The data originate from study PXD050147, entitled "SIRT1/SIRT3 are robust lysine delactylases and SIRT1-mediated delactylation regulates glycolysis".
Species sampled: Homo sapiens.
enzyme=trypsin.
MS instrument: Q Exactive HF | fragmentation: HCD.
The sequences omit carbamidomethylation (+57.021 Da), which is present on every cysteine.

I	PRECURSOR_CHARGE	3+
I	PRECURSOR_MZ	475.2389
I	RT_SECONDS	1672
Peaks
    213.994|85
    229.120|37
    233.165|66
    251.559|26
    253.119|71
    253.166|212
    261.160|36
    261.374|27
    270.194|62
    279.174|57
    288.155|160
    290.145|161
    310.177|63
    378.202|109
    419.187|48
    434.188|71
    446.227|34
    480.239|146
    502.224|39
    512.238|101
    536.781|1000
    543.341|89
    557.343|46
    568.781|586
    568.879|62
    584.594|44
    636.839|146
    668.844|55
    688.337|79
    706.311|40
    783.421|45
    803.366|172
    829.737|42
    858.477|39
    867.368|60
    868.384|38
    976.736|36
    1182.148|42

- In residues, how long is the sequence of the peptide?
  Peptide length = 11 residues.

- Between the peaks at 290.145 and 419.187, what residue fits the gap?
  A gap of 129.042 fits glutamate (E), residue mass 129.043.

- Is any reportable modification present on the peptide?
  Yes. To report: lactylation on K2 and oxidation on M8.

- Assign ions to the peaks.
  y2 290.145
y3 419.187
y7 867.368
y7++ 434.188
y8++ 512.238
y9++ 568.781
y10++ 668.844
y10+++ 446.227
b2 288.155
b4 557.343
b4++ 279.174
b7 858.477
y4-CH4SO 502.224
y6-CH4SO 706.311
y7-CH4SO 803.366
y8-CH4SO++ 480.239
y9-CH4SO++ 536.781
y10-CH4SO++ 636.839

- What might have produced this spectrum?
  SK[Lactyl]LRPGFM[Oxidation]EDR - 0.90